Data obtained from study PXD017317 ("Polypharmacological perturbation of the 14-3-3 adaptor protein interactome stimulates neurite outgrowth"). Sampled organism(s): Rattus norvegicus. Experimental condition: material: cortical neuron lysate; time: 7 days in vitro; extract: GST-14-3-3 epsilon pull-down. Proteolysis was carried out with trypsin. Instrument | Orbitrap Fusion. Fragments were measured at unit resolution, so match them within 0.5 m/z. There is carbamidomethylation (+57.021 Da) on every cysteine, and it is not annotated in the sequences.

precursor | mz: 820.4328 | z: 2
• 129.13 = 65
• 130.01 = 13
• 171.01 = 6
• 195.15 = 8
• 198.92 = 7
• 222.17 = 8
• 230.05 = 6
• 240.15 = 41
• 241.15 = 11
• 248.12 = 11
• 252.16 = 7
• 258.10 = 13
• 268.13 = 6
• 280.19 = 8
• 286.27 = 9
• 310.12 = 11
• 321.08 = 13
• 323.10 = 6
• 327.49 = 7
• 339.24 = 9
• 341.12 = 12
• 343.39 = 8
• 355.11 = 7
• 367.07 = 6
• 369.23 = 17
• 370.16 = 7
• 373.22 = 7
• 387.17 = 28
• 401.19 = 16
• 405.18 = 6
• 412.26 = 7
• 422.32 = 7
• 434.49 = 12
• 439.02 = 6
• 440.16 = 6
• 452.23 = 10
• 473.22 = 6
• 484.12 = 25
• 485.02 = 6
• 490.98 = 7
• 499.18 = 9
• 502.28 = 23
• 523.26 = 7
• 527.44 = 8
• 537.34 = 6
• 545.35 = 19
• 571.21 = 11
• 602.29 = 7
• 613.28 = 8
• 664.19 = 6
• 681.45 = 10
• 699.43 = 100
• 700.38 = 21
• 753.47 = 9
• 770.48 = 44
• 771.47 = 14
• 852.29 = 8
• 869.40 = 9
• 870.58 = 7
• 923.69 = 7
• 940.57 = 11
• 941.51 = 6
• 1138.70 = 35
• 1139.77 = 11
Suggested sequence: EKEDPTAVAPGPSLTK
Assignment confidence: 0.99
Runners-up: nothing close
Modifications: none
Molecular formula: C71H118N18O26
Monoisotopic mass: 1638.8465 Da
Share of listed intensity explained: 61%
Bonds covered: 10 of 15
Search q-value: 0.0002
Source protein: LIM and calponin homology domains 1 (Limch1, A0A8I5XVC5)
Organism: Rattus norvegicus
Precursor neutral mass: 1638.851 Da
Order not shown by the fragments: E1-K2, P5-T6, P12-L14, T15-K16
Peak annotations:
y1-H2O 129.13
b2-H2O 240.15
y2 248.12
b2 258.10
b3-H2O 369.23
b3 387.17
b4-H2O 484.12
b4-H2O M+1 485.02
b4 502.28
y5-H2O 527.44
y5 545.35
a5 571.21
y6 602.29
y7-H2O 681.45
y7 699.43
b6 700.38
y8-NH3 or b7-H2O 753.47
y8 770.48
y9 869.40
y10 940.57
b9 941.51
y12 1138.70
y12 M+1 1139.77